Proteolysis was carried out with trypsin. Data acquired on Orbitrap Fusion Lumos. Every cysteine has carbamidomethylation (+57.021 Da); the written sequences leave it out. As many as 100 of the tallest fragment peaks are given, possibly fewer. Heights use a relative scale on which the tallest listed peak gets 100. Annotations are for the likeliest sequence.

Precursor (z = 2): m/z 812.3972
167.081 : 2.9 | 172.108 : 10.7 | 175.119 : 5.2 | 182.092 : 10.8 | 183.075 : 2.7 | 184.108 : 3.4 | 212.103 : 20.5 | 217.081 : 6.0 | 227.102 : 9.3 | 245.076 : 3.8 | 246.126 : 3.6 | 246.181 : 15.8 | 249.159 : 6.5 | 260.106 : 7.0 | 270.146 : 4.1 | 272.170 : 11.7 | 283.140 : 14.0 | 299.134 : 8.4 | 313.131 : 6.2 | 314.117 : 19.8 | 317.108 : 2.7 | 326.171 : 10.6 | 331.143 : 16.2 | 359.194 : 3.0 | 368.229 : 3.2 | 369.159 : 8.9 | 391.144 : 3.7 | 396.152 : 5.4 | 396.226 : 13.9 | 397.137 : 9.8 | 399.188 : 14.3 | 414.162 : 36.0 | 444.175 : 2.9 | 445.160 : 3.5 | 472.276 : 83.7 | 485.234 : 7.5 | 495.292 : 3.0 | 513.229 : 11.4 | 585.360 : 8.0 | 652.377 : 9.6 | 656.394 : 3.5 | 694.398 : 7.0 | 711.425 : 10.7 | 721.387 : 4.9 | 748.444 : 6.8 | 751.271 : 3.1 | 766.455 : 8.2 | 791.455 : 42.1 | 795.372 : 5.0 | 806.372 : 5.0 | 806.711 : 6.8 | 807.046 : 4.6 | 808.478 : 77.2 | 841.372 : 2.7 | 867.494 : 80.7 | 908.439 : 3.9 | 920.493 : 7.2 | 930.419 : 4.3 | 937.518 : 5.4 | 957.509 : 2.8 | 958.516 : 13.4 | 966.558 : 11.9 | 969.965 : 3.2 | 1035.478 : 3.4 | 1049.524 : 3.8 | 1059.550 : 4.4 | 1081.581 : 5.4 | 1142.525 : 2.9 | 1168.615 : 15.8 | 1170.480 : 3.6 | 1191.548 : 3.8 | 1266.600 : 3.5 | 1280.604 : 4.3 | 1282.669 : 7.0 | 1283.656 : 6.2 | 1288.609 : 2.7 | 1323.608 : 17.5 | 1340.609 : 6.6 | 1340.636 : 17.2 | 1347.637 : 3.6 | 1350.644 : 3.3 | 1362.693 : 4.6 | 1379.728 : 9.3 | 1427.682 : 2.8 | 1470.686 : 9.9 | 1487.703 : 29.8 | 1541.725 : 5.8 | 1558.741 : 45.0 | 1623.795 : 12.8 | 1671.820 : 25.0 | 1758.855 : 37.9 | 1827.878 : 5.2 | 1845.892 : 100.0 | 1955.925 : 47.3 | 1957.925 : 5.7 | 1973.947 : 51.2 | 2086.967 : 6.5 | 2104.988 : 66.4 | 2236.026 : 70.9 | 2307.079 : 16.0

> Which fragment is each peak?
  217.081 a2+
  245.076 b2+
  246.181 y2+
  472.276 y4+
  585.360 y5+
  656.394 y6+
  867.494 y8+
  966.558 y9+
  1081.581 y10+
  1168.615 y11+
  1282.669 y12+
  1362.693 y13-NH3+
  1379.728 y13+

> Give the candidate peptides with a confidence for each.
DEPNSDVPNALPEVK
Confidence: 0.99